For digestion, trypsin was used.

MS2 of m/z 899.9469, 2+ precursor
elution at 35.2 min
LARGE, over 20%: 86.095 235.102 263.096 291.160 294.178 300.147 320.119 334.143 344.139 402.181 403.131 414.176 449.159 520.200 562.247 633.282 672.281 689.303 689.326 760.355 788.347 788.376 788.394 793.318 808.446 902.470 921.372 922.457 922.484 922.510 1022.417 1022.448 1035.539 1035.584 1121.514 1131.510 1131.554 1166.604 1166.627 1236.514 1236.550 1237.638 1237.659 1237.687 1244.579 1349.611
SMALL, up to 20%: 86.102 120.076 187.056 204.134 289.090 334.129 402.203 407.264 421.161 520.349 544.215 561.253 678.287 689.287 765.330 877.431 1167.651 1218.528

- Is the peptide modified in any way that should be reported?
  Reportable modification: yes; carbamidomethylation on C10.

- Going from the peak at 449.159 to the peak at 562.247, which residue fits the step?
  They sit 113.088 apart, and that matches leucine or isoleucine (L/I) (residue mass 113.084).

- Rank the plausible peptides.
    DFGEIAMLNC(+57.02)QLLFK (confident, 99%)

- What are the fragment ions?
  y_2 294.18
y_3 407.26
y_4 520.35
y_6 808.45
y_7 922.48
y_8 1035.58
y_9 1166.60
y_10 1237.64
b_3 320.12
b_4 449.16
b_5 562.25
b_6 633.28
internal C(+57.02)QL 402.18
imm(L/I) 86.10

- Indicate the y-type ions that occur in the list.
  y2, y3, y4, y6, y7, y8, y9 and y10.

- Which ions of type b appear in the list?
  b3, b4, b5 and b6.

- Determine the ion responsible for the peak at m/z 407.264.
  mz=407.264; ion=y_3; description=the last 3 residues (LFK), charge 1+

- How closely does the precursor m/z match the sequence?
  Taking 899.9470 as the calculated m/z, the error equals -0.1 ppm.